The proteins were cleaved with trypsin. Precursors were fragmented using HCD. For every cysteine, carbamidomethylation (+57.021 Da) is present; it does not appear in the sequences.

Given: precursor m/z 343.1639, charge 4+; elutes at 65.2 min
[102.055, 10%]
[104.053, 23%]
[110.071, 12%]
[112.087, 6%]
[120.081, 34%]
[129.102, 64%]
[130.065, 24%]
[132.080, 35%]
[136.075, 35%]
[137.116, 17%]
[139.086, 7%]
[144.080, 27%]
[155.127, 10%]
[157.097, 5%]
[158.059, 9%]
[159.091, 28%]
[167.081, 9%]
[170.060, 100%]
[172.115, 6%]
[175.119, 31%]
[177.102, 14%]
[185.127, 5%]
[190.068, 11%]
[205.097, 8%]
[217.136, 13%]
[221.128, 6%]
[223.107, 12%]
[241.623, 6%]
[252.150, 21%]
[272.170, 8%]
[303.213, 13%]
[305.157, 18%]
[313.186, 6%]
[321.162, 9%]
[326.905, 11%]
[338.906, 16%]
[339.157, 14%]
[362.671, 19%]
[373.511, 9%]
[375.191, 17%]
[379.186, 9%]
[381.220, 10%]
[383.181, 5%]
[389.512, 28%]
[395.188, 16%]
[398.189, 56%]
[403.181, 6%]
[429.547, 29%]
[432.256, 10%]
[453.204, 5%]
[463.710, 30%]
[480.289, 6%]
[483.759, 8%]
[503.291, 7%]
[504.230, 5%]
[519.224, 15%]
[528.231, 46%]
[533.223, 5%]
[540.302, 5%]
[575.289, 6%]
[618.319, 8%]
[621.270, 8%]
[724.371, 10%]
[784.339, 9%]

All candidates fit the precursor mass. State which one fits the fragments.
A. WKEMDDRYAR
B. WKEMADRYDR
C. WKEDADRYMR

B, i.e. WKEMADRYDR.

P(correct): 99%
Marked peaks: {"175.119": "y1", "453.204": "y3", "305.157": "y4++", "362.671": "y5++", "398.189": "y6++", "463.710": "y7++", "528.231": "y8++", "395.188": "y9+++", "519.224": "y8-H2O++", "338.906": "precursor-NH3++++", "102.055": "imm(E)", "104.053": "imm(M)", "112.087": "imm(R-NH3)", "136.075": "imm(Y)", "159.091": "imm(W)", "339.157": "precursor-NH3++++ 13C"}